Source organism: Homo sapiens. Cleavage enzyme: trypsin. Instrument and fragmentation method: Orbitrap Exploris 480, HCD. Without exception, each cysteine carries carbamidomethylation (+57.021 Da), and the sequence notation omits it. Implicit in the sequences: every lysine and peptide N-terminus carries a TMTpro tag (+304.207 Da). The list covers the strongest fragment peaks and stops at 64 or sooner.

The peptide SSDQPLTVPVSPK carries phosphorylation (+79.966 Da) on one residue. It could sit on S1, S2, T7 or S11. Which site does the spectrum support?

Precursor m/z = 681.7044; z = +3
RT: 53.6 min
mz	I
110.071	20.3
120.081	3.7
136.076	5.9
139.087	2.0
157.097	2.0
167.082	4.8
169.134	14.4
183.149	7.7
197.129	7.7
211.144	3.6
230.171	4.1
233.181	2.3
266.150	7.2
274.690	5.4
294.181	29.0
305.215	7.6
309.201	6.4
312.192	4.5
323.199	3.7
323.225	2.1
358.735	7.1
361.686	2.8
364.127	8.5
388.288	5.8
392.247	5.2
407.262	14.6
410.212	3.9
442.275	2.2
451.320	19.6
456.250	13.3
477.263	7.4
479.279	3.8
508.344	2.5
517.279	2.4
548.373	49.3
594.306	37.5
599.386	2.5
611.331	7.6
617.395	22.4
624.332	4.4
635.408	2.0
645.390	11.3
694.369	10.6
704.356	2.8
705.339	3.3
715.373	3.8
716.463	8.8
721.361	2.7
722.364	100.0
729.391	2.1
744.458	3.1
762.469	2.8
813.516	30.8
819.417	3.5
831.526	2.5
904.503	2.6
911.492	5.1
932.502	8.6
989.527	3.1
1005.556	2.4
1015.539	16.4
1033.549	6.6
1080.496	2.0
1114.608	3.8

y5^2+ at 456.250, y5 at 911.492 and b7 at 1033.549 will fit S11 but will not fit T7. Judged by y5^2+ at 456.250, b3 at 594.306 and b4 at 722.364, the fit is to S11 and not to S2. Fits S11, not S1: y5^2+ at 456.250, b3 at 594.306 and b4 at 722.364. The site is S11: SSDQPLTVPVS(ph)PK.

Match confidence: very strong, 99%
Peaks accounted for:
- y1 +K, 451.320
- y2 +P, 548.373
- y2^2+, 274.690
- y3 +S(ph), 715.373
- y5 +PV, 911.492
- y5^2+, 456.250
- b1 +S, 392.247
- b2 +S, 479.279
- b3 +D, 594.306
- b4 +Q, 722.364
- b5 +P, 819.417
- b6 +L, 932.502
- b7 +T, 1033.549
- y3-98, 617.395
- y3-98^2+, 309.201
- y4-98, 716.463
- y4-98^2+, 358.735
- y5-98, 813.516
- y5-98^2+, 407.262
- b4-18, 704.356
- b4-17, 705.339
- b7-18, 1015.539
- b8-18, 1114.608
- a4, 694.369
- a6, 904.503
- a7, 1005.556
- VP-28 internal, 169.134
- PL-28 internal, 183.149
- VP internal, 197.129
- PL internal, 211.144
- PLT-18 internal, 294.181
- PLT internal, 312.192
- PVS(ph) internal, 364.127
- cleaved tag, 305.215